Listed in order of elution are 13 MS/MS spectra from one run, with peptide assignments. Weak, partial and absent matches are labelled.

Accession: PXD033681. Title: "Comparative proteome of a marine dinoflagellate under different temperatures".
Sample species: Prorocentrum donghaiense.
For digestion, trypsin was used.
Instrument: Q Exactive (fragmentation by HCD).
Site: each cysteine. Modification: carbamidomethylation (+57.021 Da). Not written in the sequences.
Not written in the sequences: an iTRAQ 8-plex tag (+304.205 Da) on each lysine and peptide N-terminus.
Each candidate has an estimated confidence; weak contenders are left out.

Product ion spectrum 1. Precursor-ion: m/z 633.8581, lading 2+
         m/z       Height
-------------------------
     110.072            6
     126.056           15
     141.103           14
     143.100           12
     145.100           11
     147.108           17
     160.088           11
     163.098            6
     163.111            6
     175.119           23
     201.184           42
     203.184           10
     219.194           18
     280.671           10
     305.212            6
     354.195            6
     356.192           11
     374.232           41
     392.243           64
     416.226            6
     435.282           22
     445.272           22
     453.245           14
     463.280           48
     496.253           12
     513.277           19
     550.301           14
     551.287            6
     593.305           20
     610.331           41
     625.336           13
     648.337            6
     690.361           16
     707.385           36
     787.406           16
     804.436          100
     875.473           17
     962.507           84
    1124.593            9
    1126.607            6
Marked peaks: 804.44 is y8; 392.24 is b1; 463.28 is b2; 610.33 is y6; 707.39 is y7; 175.12 is y1; 445.27 is b2-H2O; 593.31 is y6-NH3; 513.28 is y5; 875.47 is y9; 787.41 is y8-NH3; 690.36 is y7-NH3; 496.25 is y5-NH3; 305.21 is cleaved tag; 416.23 is y4; 354.20 is y7^2+
Proposed peptide: SAPPPPPSGR, near certain, 99%
Intensity explained: 53%

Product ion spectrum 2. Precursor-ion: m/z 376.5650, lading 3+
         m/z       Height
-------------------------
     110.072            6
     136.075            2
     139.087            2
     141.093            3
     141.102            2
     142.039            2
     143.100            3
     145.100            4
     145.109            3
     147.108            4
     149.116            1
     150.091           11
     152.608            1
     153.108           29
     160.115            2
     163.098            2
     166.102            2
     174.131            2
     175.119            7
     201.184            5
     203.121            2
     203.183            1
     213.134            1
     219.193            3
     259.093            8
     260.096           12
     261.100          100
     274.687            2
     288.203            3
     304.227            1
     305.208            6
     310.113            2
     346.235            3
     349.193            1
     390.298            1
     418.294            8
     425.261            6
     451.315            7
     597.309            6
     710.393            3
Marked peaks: 418.29 is b1; 175.12 is y1; 425.26 is y3; 110.07 is imm. H; 597.31 is y5; 288.20 is y2; 710.39 is y6; 390.30 is a1; 213.13 is y3^2+
Proposed peptide: ILGDHLR, likely, 80%

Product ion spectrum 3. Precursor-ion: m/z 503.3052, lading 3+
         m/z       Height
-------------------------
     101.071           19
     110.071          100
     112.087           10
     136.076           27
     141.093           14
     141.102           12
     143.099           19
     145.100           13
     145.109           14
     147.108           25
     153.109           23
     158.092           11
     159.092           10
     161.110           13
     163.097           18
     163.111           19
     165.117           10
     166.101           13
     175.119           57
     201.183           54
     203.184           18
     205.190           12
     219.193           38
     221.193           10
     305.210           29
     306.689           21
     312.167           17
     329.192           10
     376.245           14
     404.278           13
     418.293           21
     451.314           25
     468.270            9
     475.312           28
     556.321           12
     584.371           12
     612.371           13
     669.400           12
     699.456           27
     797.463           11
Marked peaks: 110.07 is imm. H; 175.12 is y1; 305.21 is cleaved tag; 475.31 is b2; 306.69 is b3^2+; 418.29 is b1; 101.07 is imm. Q; 312.17 is y3-NH3; 612.37 is b3; 669.40 is y7; 556.32 is y6; 584.37 is a3; 158.09 is y1-NH3; 797.46 is y8; 112.09 is imm. R-NH3; 329.19 is y3
Proposed peptide: IGHVQLAGVPGR, very likely, 95%
Intensity explained: 46%

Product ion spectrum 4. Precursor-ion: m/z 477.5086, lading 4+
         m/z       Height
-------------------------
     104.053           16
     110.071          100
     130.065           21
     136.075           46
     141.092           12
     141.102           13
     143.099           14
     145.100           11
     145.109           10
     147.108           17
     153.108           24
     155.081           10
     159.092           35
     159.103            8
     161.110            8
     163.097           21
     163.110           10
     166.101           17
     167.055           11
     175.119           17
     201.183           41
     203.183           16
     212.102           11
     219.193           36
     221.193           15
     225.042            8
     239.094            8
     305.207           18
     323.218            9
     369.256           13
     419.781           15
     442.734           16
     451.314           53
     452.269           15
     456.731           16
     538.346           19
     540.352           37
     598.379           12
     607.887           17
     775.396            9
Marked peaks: 110.07 is imm. H; 451.31 is y1; 159.09 is imm. W; 456.73 is b5^2+; 598.38 is y2; 212.10 is internal PGG; 775.40 is b4
Proposed peptide: FHGEHPGGWFK, toss-up, 50%

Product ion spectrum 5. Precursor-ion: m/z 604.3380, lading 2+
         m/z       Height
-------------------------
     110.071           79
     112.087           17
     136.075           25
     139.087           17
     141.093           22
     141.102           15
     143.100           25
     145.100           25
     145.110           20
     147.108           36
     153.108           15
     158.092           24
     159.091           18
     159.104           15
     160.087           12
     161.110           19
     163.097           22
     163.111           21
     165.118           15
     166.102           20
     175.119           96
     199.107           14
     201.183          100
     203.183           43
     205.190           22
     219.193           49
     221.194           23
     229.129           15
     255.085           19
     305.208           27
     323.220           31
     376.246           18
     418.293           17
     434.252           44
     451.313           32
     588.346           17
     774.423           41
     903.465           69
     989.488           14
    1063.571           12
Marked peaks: 175.12 is y1; 434.25 is b1; 774.42 is y7; 158.09 is y1-NH3; 159.09 is imm. W; 588.35 is y6; 112.09 is imm. R-NH3; 229.13 is y2-NH3
Proposed peptide: EWASAIAR, likely, 65%

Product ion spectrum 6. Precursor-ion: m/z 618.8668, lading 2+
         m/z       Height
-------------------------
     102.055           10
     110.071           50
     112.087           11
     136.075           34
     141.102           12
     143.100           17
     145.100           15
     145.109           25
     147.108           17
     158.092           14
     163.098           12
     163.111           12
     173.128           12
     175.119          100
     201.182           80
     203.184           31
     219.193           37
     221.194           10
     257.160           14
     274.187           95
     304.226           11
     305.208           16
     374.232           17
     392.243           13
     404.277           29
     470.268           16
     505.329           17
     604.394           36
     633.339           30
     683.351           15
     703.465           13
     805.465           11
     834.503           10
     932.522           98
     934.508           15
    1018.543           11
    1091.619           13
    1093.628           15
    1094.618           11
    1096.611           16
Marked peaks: 175.12 is y1; 274.19 is y2; 604.39 is b3; 633.34 is y5; 505.33 is b2; 257.16 is y2-NH3; 158.09 is y1-NH3; 703.47 is b4; 392.24 is b1; 112.09 is imm. R-NH3; 834.50 is b5; 102.06 is imm. E
Proposed peptide: SLVVMEVR, very likely, 95%
Intensity explained: 36%

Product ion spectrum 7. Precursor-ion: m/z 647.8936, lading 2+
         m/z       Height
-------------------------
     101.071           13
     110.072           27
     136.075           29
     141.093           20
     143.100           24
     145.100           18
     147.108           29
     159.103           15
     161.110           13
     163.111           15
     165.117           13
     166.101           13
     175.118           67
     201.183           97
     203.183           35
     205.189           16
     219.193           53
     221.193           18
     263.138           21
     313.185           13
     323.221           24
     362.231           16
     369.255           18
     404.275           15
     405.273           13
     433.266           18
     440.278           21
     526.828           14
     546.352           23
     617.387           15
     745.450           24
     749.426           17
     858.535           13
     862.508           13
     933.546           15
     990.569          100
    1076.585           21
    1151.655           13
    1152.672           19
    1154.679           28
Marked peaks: 175.12 is y1; 136.08 is imm. Y; 745.45 is b5; 546.35 is b3; 433.27 is b2; 749.43 is y6; 362.23 is b1; 617.39 is b4; 933.55 is y8; 101.07 is imm. Q; 858.54 is b6; 862.51 is y7; 405.27 is a2; 313.19 is internal LAQ
Proposed peptide: GALAQIYVR, very likely, 95%
Intensity explained: 29%

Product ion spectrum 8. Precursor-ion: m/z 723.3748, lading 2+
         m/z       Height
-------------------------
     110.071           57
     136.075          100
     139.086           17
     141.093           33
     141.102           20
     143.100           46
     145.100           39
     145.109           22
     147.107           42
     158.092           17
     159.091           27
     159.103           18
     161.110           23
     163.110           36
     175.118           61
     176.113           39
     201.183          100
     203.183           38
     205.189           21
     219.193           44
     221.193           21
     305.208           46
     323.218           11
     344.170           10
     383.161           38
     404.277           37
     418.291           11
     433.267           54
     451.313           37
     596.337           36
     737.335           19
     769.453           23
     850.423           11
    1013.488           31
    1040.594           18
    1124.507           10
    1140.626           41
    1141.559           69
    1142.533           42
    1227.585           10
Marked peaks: 136.08 is imm. Y; 175.12 is y1; 433.27 is b1; 596.34 is b2; 1013.49 is y8; 159.09 is imm. W; 737.34 is y6; 158.09 is y1-NH3; 850.42 is y7; 344.17 is y2-NH3
Proposed peptide: QYITGSMWR, likely, 70%

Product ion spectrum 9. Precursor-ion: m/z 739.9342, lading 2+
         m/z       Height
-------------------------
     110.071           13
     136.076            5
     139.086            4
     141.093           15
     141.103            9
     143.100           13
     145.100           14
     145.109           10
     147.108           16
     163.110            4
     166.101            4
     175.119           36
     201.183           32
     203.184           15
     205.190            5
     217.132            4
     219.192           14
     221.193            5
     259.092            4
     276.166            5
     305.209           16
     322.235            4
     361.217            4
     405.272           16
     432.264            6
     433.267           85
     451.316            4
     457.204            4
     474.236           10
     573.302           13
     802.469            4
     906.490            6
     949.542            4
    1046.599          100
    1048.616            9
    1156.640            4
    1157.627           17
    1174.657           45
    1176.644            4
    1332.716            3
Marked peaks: 1046.60 is y9; 433.27 is b1; 175.12 is y1; 305.21 is cleaved tag; 405.27 is a1; 573.30 is internal PFTQV; 906.49 is b5; 802.47 is y7; 361.22 is y3; 949.54 is y8
Proposed peptide: QPFTQVISVR, very likely, 90%
Intensity explained: 49%

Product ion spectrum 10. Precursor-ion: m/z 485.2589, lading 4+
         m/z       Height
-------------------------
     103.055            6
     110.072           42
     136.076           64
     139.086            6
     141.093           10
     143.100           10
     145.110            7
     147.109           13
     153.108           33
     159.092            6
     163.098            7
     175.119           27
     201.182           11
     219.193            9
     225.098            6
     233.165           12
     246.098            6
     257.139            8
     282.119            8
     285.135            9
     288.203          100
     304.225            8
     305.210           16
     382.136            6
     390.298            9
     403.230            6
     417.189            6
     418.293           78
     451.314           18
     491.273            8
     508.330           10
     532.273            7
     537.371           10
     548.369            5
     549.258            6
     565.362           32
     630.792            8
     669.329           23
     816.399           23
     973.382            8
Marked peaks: 288.20 is y2; 418.29 is b1; 136.08 is imm. Y; 110.07 is imm. H; 565.36 is b2; 175.12 is y1; 816.40 is y6; 669.33 is y5; 537.37 is a2; 390.30 is a1; 285.14 is internal HF; 282.12 is internal GSH; 630.79 is y10^2+; 257.14 is internal HF-CO; 532.27 is y4; 225.10 is internal SH; 382.14 is internal HED; 549.26 is y9^2+; 403.23 is y3
Proposed peptide: LFIYGSHFHEDIR, very likely, 95%
Intensity explained: 69%

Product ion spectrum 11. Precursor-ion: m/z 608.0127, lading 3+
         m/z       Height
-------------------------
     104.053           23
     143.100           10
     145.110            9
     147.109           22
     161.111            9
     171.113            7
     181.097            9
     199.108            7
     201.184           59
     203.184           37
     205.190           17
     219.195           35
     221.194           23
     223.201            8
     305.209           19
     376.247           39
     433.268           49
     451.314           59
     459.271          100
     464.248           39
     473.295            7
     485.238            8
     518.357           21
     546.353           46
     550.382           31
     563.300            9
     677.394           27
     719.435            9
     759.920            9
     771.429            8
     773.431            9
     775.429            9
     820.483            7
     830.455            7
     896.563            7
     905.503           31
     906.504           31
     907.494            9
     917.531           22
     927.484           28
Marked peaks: none
Proposed peptide: unassigned

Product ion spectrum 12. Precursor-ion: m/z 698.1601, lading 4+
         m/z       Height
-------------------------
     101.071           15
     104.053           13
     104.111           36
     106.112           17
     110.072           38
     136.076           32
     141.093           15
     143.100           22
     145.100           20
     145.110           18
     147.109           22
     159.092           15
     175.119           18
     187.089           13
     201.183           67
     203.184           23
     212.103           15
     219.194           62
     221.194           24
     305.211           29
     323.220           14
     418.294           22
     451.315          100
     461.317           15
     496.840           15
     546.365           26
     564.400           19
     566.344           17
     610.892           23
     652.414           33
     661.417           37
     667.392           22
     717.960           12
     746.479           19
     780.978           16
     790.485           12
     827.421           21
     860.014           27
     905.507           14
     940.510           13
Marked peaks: 451.32 is y1; 661.42 is b7^2+; 652.41 is b7-H2O^2+; 305.21 is cleaved tag; 860.01 is b12-H2O^2+; 546.37 is b5^2+; 610.89 is b6^2+; 667.39 is y3; 827.42 is y4; 746.48 is b9^2+; 566.34 is y2; 780.98 is b10-H2O^2+; 496.84 is b4^2+; 461.32 is b3^2+; 940.51 is y5; 717.96 is b8^2+
Proposed peptide: KLAAVETLGSASIICTDK, near certain, 99%
Intensity explained: 43%

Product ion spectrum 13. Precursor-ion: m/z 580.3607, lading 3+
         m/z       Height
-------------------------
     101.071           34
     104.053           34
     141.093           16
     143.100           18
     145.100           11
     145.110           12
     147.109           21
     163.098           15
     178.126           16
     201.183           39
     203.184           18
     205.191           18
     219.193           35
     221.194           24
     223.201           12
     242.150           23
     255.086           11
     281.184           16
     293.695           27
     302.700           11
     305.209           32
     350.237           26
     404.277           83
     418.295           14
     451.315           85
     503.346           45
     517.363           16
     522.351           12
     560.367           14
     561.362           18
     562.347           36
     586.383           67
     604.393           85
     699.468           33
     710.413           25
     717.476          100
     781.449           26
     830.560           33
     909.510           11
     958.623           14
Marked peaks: 717.48 is b4; 604.39 is b3; 451.32 is y1; 404.28 is b1; 586.38 is b3-H2O; 562.35 is y2-H2O; 699.47 is b4-H2O; 830.56 is b5; 305.21 is cleaved tag; 517.36 is b2; 909.51 is y5
Proposed peptide: VLSLLDTLEK, very likely, 85%
Intensity explained: 49%